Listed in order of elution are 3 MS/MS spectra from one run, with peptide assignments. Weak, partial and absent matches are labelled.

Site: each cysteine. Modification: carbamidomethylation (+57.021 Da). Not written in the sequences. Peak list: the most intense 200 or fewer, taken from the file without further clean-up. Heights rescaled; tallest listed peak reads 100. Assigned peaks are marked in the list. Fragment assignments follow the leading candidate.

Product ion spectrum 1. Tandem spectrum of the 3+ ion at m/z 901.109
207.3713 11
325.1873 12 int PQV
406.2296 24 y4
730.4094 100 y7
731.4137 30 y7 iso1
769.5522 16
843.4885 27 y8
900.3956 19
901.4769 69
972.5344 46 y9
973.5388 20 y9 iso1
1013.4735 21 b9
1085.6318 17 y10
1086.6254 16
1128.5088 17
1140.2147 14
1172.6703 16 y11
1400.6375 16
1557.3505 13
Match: YEEGNHAVLNGTDQSLELPQVTGTK picked at isotope +1
Assignment confidence: 0.80
Alternative assignments: YEEGNHAVLN[Deamidated]GTDQSLELPQVTGTK, probability 0.05
Deamidation and a 13C precursor both add about 1 Da.
Taxon: Ramazzottius varieornatus
Neutral mass: 2700.305 Da (M+1 peak)

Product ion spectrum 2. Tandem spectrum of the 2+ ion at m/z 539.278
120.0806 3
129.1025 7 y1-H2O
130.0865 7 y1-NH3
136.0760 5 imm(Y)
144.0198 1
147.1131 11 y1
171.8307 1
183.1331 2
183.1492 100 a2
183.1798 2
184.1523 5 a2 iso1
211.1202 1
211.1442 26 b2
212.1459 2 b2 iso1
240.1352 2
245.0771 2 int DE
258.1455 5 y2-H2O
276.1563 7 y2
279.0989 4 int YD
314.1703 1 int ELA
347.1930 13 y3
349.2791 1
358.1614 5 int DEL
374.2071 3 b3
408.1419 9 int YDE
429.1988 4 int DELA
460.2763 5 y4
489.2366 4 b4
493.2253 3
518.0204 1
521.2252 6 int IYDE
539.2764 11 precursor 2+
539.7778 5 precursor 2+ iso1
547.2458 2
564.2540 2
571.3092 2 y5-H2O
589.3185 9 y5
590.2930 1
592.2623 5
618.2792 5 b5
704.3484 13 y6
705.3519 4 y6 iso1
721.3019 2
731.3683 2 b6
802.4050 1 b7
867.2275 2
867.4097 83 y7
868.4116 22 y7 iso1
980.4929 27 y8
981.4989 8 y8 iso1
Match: PIYDELAEK
Assignment confidence: 0.99
Alternative assignments: none close
Monoisotopic mass: 1076.5390 Da
Explained intensity: 93%
Neutral mass: 1076.541 Da

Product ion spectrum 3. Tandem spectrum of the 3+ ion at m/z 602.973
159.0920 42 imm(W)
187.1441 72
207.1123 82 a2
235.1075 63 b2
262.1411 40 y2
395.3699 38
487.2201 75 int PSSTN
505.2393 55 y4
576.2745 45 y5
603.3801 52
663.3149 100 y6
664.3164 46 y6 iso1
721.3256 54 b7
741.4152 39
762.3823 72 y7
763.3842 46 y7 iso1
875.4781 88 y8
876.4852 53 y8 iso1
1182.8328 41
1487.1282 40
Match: FSPSSTNPLIVSAGWDK picked at isotope +1
Assignment confidence: 0.98
Alternative assignments: none close
Monoisotopic mass: 1804.8996 Da
Explained intensity: 75%
Taxon: Ramazzottius varieornatus
Neutral mass: 1805.897 Da (M+1 peak)

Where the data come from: Organisms in this study: Ramazzottius varieornatus and Hypsibius exemplaris. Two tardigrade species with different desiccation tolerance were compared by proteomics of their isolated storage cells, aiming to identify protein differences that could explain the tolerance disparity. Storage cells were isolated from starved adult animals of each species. Storage cells from 100 starved adults per replicate isolated in HBSS, filtered (35 µm), processed with iST kit (lysis, trypsin digestion); nanoLC C18 120 min gradient, Orbitrap Exploris 480 with FAIMS (CV -45/-60), DDA HCD. Conditions of this sample: material: storage cells; treatment: starved 48 h. Protein cleavage by trypsin. The instrument in this experiment was Orbitrap Exploris 480; ions were fragmented by HCD.